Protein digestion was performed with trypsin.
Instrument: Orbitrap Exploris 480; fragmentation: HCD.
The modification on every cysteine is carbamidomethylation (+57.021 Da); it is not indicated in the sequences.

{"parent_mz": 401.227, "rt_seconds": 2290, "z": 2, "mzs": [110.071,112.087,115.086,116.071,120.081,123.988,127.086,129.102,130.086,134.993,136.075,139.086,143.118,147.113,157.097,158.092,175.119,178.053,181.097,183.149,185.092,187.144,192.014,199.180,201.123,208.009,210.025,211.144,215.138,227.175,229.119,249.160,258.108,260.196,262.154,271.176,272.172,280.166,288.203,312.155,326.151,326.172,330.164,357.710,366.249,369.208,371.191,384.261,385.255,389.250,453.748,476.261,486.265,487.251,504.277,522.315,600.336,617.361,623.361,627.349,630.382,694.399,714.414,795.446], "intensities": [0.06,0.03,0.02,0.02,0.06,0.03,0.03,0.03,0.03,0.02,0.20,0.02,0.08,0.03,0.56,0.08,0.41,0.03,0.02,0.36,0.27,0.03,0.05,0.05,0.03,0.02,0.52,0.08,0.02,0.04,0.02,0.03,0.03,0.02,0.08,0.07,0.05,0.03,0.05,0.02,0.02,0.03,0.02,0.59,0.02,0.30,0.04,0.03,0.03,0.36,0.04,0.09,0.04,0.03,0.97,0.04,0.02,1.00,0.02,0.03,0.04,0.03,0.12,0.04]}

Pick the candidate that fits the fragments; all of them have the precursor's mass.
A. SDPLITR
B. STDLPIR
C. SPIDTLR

Which one? C, SPIDTLR. Matched b and y fragment ions: 4 for A, 5 for B and 8 for C.

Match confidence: secure
Peak identities: 175.12: y1, 288.20: y2, 389.25: y3, 504.28: y4, 617.36: y5, 714.41: y6, 357.71: y6^2, 185.09: b2, 158.09: y1-17, 271.18: y2-17, 486.27: y4-18, 487.25: y4-17, 600.34: y5-17, 280.17: b3-18, 157.10: a2, 183.15: internal-PI-28, 187.14: internal-TL-28, 201.12: internal-ID-28, 211.14: internal-PI, 215.14: internal-TL, 229.12: internal-ID, 312.16: internal-IDT-18, 326.17: internal-PID, 330.16: internal-IDT, 112.09: imm(R-17)